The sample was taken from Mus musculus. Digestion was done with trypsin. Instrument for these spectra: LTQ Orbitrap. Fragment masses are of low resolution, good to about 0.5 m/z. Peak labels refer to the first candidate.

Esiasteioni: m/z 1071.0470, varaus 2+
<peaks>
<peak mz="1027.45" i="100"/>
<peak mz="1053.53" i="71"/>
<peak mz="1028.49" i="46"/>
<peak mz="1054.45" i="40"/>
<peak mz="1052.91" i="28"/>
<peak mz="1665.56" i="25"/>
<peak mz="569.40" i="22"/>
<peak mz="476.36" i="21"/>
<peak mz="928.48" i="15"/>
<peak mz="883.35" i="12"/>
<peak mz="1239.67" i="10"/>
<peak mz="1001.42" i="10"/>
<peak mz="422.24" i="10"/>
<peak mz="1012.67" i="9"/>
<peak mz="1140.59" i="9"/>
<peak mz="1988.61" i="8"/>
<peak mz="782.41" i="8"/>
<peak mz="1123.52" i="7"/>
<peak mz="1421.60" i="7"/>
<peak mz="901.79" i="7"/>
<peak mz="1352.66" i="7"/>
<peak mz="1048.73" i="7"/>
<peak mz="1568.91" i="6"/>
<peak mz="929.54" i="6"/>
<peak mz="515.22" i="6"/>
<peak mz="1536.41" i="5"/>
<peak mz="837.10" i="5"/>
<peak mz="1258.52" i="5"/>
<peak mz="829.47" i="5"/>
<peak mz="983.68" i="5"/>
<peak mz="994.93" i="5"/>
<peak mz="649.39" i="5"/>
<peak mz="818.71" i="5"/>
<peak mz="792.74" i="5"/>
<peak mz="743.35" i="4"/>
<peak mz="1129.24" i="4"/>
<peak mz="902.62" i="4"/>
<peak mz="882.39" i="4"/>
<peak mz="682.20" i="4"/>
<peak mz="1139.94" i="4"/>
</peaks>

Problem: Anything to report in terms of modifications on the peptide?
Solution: Yes, it bears a heavy SILAC label on K18.

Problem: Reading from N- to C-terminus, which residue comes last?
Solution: K (lysine).

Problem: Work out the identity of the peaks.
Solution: 476.36: y4, 883.35: y7, 1012.67: y8, 1140.59: y9, 1239.67: y10, 1352.66: y11, 1568.91: y13, 1001.42: b9, 1258.52: b11, 1421.60: b12, 1536.41: b13, 1665.56: b14, 1988.61: b17, 1123.52: y9-NH3

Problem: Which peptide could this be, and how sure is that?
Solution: NVDMLSELVQEYDEPILK[Label:13C(6)]
Match probability: 0.99

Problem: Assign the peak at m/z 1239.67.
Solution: At m/z 1239.67 the ion is y10, which denotes the last 10 residues (VQEYDEPILK), charge 1+.

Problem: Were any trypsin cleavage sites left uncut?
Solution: Zero missed sites.

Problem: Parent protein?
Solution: Nucleosome assembly protein 1-like 4 (Nap1l4, Q78ZA7), residues 169 to 186.

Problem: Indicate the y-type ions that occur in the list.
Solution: y4, y7, y8, y9, y10, y11 and y13.